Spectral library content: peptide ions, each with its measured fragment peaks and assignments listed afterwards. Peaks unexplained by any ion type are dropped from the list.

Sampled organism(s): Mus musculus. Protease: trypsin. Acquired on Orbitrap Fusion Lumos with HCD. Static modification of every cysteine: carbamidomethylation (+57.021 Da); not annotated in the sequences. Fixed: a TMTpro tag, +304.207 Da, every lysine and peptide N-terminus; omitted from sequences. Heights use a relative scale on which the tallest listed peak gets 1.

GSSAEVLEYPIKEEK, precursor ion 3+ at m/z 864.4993
1351.834 (0.481) (y6)
1077.575 (0.517) (b8)
948.537 (0.197) (b7)
835.448 (0.462) (b6)
757.956 (0.321) (y7^2+)
736.379 (1.000) (b5)
709.406 (0.288) (y3)
607.335 (0.170) (b4)
580.364 (0.207) (y2)
451.320 (0.869) (y1)
305.214 (0.319) (tag ion)
136.075 (0.390) (imm. Y)
Confidence in the match: near certain, 99%

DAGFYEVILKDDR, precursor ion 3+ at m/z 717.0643
1454.820 (0.136) (y9)
1291.754 (0.172) (y8)
1199.627 (0.111) (b8)
1162.711 (0.199) (y7)
1086.539 (0.259) (b7)
1063.646 (0.193) (y6)
988.037 (0.239) (b12^2+)
987.474 (0.417) (b6)
950.561 (0.247) (y5)
930.524 (0.288) (b11^2+)
865.476 (0.319) (y12^2+)
858.428 (0.183) (b5)
837.474 (0.104) (y4)
695.369 (0.367) (b4)
548.297 (0.147) (b3)
420.241 (0.325) (b1)
305.214 (0.165) (tag ion)
290.146 (1.000) (y2)
175.119 (0.829) (y1)
136.076 (0.369) (imm. Y)
120.081 (0.238) (imm. F)
Confidence in the match: near certain, 99%

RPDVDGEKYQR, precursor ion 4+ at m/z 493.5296
755.896 (0.353) (y10^2+)
656.368 (0.279) (b3-NH3)
649.856 (0.582) (y8^2+)
600.323 (0.614) (y7^2+)
556.980 (0.178) (b9^3+)
542.808 (0.669) (y6^2+)
537.283 (0.185) (b7^2+)
502.625 (0.442) (b8^3+)
444.250 (0.726) (b5^2+)
337.202 (1.000) (b3^2+)
305.215 (0.277) (tag ion)
231.162 (0.235) (b1^2+)
175.119 (0.625) (y1)
136.076 (0.269) (imm. Y)
Confidence in the match: near certain, 99%

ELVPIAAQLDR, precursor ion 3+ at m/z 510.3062
883.500 (0.448) (y8)
786.446 (0.249) (y7)
673.362 (0.939) (y6)
656.337 (0.035) (y6-NH3)
646.409 (0.797) (b3)
618.415 (0.125) (a3)
602.326 (0.246) (y5)
547.341 (1.000) (b2)
531.287 (0.089) (y4)
519.345 (0.131) (a2)
442.253 (0.039) (y8^2+)
434.257 (0.581) (b1)
406.262 (0.042) (a1)
403.230 (0.091) (y3)
386.202 (0.043) (y3-NH3)
305.214 (0.046) (tag ion)
290.146 (0.038) (y2)
282.181 (0.103) (int(PIA))
273.119 (0.037) (y2-NH3)
271.140 (0.047) (int(AAQ))
229.118 (0.042) (int(LD))
211.144 (0.183) (int(PI))
200.103 (0.033) (int(AQ))
183.149 (0.474) (int(PI-CO))
175.119 (0.272) (y1)
158.092 (0.031) (y1-NH3)
Confidence in the match: near certain, 99%

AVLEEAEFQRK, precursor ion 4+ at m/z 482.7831
717.448 (0.124) (b4)
670.861 (0.366) (y8^2+)
661.856 (0.131) (y8-H2O^2+)
606.339 (0.376) (y7^2+)
597.334 (0.081) (y7-H2O^2+)
588.405 (0.349) (b3)
541.818 (0.302) (y6^2+)
506.299 (0.146) (y5^2+)
475.320 (1.000) (b2)
451.321 (0.091) (y1)
447.325 (0.125) (a2)
441.778 (0.199) (y4^2+)
376.252 (0.739) (b1)
348.257 (0.109) (a1)
305.215 (0.239) (tag ion)
120.081 (0.060) (imm. F)
102.055 (0.217) (imm. E)
Confidence in the match: near certain, 99%

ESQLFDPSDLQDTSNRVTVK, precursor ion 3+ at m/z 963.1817
1863.999 (0.195) (y14)
1208.741 (0.121) (y8)
1024.529 (0.756) (b6)
932.510 (1.000) (y14^2+)
909.498 (0.117) (b5)
782.949 (0.205) (y11^2+)
762.434 (0.226) (b4)
651.441 (0.134) (y3)
649.350 (0.241) (b3)
604.870 (0.254) (y8^2+)
550.389 (0.112) (y2)
521.289 (0.157) (b2)
451.319 (0.221) (y1)
434.257 (0.230) (b1)
305.214 (0.118) (tag ion)
Confidence in the match: near certain, 99%